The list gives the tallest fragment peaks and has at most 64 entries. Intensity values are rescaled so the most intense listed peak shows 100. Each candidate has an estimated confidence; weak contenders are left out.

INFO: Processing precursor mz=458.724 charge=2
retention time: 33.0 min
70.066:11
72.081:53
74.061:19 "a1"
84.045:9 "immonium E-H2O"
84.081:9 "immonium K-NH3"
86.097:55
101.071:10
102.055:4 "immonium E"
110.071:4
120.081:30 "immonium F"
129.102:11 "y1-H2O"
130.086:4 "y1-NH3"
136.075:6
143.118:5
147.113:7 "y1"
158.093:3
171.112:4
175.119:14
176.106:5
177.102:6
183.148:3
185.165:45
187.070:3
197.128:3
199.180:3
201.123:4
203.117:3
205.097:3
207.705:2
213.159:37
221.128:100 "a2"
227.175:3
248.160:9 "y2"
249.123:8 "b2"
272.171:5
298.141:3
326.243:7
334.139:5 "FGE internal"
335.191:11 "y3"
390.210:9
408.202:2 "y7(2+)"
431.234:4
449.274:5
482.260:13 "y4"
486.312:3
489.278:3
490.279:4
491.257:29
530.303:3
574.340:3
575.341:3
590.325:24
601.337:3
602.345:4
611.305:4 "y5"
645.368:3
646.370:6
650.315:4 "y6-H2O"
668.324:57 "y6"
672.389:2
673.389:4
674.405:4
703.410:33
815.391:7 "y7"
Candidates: {"TFGEFSTK": "firm, 99%"}
PTMs: none
Elemental formula: C42H61N9O14
Share of listed intensity explained: 41%
Cleavages seen: 7 of 7
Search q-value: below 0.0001
From protein: Transcription termination/antitermination protein NusA (nusA, A0A9R0P2C2)
Residues: 103-110
Species: Amycolatopsis mediterranei
Looks chimeric with: VLLVTGASR [z=2] - 175.119 y1 | 213.159 b2 | 326.243 b3 | 390.210 y4 | 491.257 y5 | 590.325 y6 | 703.410 y7

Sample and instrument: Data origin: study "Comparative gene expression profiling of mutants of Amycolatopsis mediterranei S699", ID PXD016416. In terms of species, the sample is from Amycolatopsis mediterranei S699. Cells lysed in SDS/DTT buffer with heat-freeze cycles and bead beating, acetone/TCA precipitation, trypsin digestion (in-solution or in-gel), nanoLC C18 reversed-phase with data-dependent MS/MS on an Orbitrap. Sample conditions: material: cells. Proteolytic enzyme: trypsin. Instrument of acquisition: Q Exactive.